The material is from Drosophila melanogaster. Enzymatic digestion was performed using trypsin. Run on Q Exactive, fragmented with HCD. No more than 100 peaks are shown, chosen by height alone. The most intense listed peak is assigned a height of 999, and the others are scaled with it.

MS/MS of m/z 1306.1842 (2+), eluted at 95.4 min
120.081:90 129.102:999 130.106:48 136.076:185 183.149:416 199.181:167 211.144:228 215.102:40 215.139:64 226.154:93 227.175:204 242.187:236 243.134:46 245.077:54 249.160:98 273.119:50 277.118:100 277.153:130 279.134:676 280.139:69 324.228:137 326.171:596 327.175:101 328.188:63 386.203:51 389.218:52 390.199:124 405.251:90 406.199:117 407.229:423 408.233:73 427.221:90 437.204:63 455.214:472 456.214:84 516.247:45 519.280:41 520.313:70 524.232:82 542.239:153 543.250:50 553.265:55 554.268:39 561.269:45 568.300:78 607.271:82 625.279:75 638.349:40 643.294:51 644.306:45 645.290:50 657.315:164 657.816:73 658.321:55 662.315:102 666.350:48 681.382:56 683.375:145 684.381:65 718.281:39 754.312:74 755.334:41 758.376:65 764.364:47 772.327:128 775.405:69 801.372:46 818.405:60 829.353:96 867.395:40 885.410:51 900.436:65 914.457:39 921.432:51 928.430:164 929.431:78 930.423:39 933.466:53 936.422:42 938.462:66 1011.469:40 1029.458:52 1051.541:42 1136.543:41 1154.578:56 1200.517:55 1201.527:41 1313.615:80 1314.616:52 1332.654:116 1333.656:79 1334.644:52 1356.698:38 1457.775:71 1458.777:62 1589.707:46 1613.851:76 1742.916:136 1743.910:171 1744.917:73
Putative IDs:
1. ILPIDESTEGVTGNLFEIYLKPY (prob. 0.99)
Modified residues: none; Chemical formula: C122H187N25O38; Calculated mass: 2610.3469 Da; Mass error: +2.7 ppm; Explained intensity: 41%; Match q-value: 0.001; Order not fixed by the main ion series: I4-E6, S7-E9, G10-V11, T12-I18, P22-Y23
Explained peaks: 279.134 -> y2+, 326.171 -> internal-PID, 455.214 -> internal-PIDE, 407.229 -> y3+, 227.175 -> b2+, 136.076 -> immonium Y, 199.181 -> a2+, 683.375 -> y5+, 324.228 -> b3+, 390.199 -> y3-NH3+, 406.199 -> internal-EIY, 327.175 -> internal-PID isotope, 120.081 -> immonium F, 405.251 -> internal-YLK, 456.214 -> internal-PIDE isotope, 1613.851 -> y14+, 408.233 -> y3+ isotope, 1457.775 -> y12+, 520.313 -> y4+, 280.139 -> y2+ isotope, 684.381 -> y5+ isotope, 1458.777 -> y12+ isotope, 681.382 -> b6+, 553.265 -> internal-FEIY, 389.218 -> y3-H2O+, 386.203 -> internal-TGNL, 643.294 -> internal-PIDEST, 273.119 -> internal-TGN, 666.350 -> y5-NH3+, 519.280 -> internal-EIYL, 554.268 -> internal-FEIY isotope